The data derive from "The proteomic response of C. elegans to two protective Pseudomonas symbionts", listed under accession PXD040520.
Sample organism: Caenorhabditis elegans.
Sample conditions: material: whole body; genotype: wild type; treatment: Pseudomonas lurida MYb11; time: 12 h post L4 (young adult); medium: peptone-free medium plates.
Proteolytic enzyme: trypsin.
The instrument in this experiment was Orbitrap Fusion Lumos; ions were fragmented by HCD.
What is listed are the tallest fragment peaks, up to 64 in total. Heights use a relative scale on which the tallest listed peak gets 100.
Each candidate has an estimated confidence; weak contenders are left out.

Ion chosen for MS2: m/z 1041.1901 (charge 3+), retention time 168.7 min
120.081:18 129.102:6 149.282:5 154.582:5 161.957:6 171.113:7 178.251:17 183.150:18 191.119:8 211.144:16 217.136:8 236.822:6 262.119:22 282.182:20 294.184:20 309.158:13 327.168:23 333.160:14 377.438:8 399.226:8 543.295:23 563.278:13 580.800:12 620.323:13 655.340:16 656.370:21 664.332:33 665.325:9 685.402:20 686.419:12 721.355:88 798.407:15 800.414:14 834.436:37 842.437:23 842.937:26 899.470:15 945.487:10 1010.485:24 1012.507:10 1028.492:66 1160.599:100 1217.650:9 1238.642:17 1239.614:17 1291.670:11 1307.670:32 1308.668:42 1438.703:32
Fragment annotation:
* 120.081 = imm. F
* 129.102 = y1-H2O+
* 171.113 = int IG
* 183.150 = int PI-CO
* 211.144 = int PI
* 262.119 = int FN
* 282.182 = int PIA
* 294.184 = y2+
* 309.158 = int PTQ-H2O
* 327.168 = int PTQ
* 333.160 = int AFN
* 399.226 = b4+
* 543.295 = int PIAFN
* 580.800 = y11++
* 664.332 = y6+
* 721.355 = y7+
* 798.407 = b8+
* 834.436 = y8+
* 1010.485 = b10-H2O+
* 1028.492 = b10+
* 1160.599 = y11+
* 1238.642 = b12+
* 1291.670 = b13-H2O+
* 1307.670 = y12+
* 1308.668 = y12+ M+1
* 1438.703 = y13+
Match: SPITGNDLTEPIAFNLMFPTQIGPTGDFK (probable)
Chemical formula: C142H217N33O44S; Precursor mass error: +0.2 ppm; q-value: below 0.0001; Order not fixed by the main ion series: S1-T4, G5-L8, T9-E10, P11-I12, A13-L16, P19-Q21, P24-D27, F28-K29